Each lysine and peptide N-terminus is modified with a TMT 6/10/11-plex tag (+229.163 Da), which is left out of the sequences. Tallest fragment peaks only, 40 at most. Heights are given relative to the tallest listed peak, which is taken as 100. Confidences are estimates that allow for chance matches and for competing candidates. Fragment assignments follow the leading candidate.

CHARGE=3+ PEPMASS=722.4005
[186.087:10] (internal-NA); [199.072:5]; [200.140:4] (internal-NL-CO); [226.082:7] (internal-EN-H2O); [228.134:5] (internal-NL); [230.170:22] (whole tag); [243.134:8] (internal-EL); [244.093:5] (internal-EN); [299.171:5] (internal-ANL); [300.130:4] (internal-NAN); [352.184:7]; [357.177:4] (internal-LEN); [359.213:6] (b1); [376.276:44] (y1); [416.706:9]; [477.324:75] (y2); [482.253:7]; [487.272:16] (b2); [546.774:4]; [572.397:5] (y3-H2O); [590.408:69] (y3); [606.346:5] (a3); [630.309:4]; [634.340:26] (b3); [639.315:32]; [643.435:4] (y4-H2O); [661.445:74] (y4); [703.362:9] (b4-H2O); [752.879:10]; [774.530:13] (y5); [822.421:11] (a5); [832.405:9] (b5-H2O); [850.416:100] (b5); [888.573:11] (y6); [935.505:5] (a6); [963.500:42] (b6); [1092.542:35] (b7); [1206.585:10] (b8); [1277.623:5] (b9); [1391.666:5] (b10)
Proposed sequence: EQFSELENANLALTK - 99%
Molecular formula: C90[13C]8H159N21[15N]2O31; Explained intensity: 89%; Bond coverage: 13 of 14; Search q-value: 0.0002; Source protein: Serine/threonine-protein kinase Genghis Khan (gek, Q9W1B0); Protein's organism: Drosophila melanogaster; Measured neutral mass: 2164.180 Da; Order taken from the database: S4-E5

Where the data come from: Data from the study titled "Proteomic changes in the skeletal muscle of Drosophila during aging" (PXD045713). Species sampled: Drosophila melanogaster. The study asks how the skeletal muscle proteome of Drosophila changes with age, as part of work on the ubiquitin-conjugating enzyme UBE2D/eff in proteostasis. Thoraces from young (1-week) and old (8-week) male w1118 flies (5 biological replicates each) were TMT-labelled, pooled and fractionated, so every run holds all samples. Digestion enzyme: trypsin. Acquired on Orbitrap Fusion with HCD.